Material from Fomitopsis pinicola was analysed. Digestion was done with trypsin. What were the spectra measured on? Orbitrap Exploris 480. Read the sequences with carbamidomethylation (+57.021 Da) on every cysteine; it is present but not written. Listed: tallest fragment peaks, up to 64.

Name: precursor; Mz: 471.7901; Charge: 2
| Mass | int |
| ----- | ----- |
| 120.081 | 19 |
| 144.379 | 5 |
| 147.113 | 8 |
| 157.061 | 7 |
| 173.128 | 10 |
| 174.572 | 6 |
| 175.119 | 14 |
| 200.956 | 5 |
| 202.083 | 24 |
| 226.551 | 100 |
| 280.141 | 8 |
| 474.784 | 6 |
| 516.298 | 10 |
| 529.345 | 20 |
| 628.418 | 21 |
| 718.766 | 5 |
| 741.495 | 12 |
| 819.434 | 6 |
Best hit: SNLVQLIR, 0.95
Elemental formula: C41H75N13O12
Monoisotopic mass: 941.5658 Da
Precursor mass error: -0.2 ppm
Bonds covered: 4 of 7
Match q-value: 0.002
What each peak is:
175.119 y1
202.083 b2
529.345 y4
628.418 y5
741.495 y6